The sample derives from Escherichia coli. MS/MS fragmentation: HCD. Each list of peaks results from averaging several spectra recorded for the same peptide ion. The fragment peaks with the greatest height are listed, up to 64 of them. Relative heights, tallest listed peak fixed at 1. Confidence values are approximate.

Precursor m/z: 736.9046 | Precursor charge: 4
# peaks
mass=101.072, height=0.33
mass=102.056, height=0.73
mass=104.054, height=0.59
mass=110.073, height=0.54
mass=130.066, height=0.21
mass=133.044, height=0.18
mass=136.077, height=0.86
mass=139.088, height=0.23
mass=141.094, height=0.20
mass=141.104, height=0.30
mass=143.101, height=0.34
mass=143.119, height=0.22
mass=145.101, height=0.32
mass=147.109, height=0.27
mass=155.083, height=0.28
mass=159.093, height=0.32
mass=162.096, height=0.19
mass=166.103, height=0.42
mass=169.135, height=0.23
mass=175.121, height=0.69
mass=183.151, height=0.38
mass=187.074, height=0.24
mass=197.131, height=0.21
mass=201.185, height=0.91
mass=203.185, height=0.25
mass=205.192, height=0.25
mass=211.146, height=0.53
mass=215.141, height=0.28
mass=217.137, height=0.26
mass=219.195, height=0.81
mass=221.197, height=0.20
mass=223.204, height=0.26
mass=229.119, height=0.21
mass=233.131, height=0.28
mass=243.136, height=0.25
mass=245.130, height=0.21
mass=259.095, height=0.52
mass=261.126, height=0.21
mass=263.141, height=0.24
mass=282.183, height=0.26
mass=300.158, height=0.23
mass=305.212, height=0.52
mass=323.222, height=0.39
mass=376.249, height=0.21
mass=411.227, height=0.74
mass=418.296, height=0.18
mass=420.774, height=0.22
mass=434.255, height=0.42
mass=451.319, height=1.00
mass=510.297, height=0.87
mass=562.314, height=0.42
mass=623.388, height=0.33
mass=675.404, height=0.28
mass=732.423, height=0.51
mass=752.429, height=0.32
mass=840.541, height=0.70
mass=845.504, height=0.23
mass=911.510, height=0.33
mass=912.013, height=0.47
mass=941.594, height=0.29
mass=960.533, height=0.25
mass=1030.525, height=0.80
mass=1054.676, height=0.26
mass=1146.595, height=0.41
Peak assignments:
- 175.121: y1 +R
- 840.541: y7
- 420.774: y7²⁺
- 941.594: y8 +T
- 1054.676: y9 +L
- 434.255: b1 +(+304.21)-E
- 562.314: b2 +Q
- 675.404: b3 +L
- 732.423: b4 +G
- 845.504: b5 +L
- 960.533: b6 +D
- 1146.595: b8 +GE
- 101.072: immonium Q
- 102.056: immonium E
- 133.044: immonium C(cam)
- 305.212: intact tag
Candidate peptides:
- (+304.21)-EQLGLDGELVSDC(+57.02)AVLTPLIQTLR (90%)
Elemental formula: C121[13C]7H218N33[15N]O42S; Bonds covered: 11 of 23; Protein's organism: Escherichia coli